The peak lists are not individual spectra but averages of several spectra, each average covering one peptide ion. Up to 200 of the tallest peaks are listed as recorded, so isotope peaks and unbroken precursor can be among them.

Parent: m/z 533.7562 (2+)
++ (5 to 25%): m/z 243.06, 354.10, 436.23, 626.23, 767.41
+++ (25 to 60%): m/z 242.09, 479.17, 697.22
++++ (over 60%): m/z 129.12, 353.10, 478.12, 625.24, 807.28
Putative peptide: ELQAFDDTK
ID confidence: probable
Other candidates: none close
Modifications: none; Molecular formula: C46H71N11O18; Calculated mass: 1065.4979 Da; Bonds covered: 2 of 8; Protein: DIBOA-glucoside dioxygenase BX6 (BX6, Q84TC2); Order not fixed by the main ion series: E1-A4, D6-K9
Fragment matches: 478.12 (y4), 625.24 (y5), 129.12 (y1-18), 353.10 (b3-18), 479.17 (y4 M+1), 626.23 (y5 M+1)

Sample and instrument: The material is from Zea mays. Fragmentation by HCD. Fragment masses are of low resolution, good to about 0.5 m/z.